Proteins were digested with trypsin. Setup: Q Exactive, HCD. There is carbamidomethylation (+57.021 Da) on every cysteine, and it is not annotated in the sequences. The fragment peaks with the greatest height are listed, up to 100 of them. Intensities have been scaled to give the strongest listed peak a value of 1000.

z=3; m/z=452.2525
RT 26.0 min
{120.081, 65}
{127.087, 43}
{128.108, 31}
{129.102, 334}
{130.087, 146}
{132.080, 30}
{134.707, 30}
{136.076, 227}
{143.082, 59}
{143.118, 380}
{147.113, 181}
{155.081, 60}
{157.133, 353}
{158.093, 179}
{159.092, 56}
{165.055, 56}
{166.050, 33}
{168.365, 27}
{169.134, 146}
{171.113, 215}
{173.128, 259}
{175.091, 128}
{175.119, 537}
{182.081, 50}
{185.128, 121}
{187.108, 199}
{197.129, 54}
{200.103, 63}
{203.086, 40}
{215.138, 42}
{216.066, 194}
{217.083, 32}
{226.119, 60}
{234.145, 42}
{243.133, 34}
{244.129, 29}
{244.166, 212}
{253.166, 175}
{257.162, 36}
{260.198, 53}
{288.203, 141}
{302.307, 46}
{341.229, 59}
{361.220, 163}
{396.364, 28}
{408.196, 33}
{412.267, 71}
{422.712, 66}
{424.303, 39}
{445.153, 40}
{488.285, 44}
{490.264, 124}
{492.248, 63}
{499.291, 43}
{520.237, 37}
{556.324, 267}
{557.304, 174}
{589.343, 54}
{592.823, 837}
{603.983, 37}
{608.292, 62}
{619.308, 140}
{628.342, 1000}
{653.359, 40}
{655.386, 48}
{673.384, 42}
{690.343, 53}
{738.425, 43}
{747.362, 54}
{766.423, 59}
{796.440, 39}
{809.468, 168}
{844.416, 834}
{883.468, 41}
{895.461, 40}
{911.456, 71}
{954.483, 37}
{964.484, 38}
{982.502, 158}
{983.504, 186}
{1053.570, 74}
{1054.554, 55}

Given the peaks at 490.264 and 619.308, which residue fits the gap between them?
That is a gap of 129.044, so it matches glutamate (E) (residue mass 129.043).

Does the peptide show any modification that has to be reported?
No modification to report.

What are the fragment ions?
y1	175.12
y3	361.22
y4	490.26
y5	619.31
y6	747.36
y7	844.42
y7^2	422.71
y9^2	557.30
y10^2	592.82
y11^2	628.34
b2	171.11
y1-NH3	158.09
y2-NH3	257.16
y8-H2O	982.50
y8-NH3^2	492.25
a2	143.12
AA internal	143.08
AL-CO internal	157.13
AL internal	185.13
SV internal	187.11
ES internal	217.08
PQ internal	226.12
ALR internal	341.23
AALR internal	412.27
y8-H2O M+1	983.50

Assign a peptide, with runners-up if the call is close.
VAALRPQEESVR (0.99)

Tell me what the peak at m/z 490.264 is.
mz=490.264; ion=y4; description=the last 4 residues (ESVR), charge 1+

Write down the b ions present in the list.
b2.

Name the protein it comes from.
alpha-1,2-Mannosidase (Man1c1, Q6NXK9), residues 124 to 135.

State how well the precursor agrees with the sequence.
By calculation the m/z is 452.2528, which means an error of -0.6 ppm.